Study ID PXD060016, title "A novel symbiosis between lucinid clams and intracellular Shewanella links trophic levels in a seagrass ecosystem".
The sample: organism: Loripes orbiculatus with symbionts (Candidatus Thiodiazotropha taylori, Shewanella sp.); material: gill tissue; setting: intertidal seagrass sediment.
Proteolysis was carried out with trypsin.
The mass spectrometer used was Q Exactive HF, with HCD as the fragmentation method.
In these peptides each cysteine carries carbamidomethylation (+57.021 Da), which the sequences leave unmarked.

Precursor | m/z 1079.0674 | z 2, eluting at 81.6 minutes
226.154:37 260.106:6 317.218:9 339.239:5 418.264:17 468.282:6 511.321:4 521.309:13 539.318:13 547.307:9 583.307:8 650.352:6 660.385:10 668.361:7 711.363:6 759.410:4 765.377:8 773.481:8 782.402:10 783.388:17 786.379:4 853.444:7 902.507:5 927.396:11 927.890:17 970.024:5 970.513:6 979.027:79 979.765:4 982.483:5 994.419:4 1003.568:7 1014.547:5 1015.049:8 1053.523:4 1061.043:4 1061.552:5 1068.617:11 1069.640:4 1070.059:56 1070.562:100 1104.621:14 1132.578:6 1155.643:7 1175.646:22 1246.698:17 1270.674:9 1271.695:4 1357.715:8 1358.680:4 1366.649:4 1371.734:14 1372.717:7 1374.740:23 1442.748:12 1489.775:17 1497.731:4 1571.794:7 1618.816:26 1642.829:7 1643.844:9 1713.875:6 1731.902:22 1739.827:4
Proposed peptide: EAPKLEDQAATTEILETGIK
P(correct): 0.99
Could also be: n/a
Mods: none; Error: -0.5 ppm; Share of listed intensity explained: 77%; Backbone bonds with an ion: 15 of 19; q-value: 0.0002; Order not fixed by the main ion series: P3-K4, T12-E13, G18-K20
Peak assignments: 226.154 int PK, 317.218 y3+, 339.239 int PKL, 418.264 y4+, 468.282 int PKLE, 511.321 a5+, 521.309 b5-H2O+, 539.318 b5+, 547.307 y5+, 583.307 int PKLED, 650.352 b6-H2O+, 660.385 y6+, 668.361 b6+, 711.363 int PKLEDQ, 765.377 b7-H2O+, 773.481 y7+, 783.388 b7+, 970.024 y18-H2O++, 970.513 y18-NH3++, 979.027 y18++, 982.483 b9+, 1003.568 y9+, 1014.547 y19++, 1015.049 y19++ M+1, 1053.523 b10+, 1070.059 precursor-H2O++, 1070.562 precursor-NH3++, 1104.621 y10+, 1175.646 y11+, 1246.698 y12+, 1357.715 y13-NH3+, 1366.649 b13-H2O+, 1374.740 y13+, 1489.775 y14+, 1497.731 b14+, 1618.816 y15+, 1713.875 y16-H2O+, 1731.902 y16+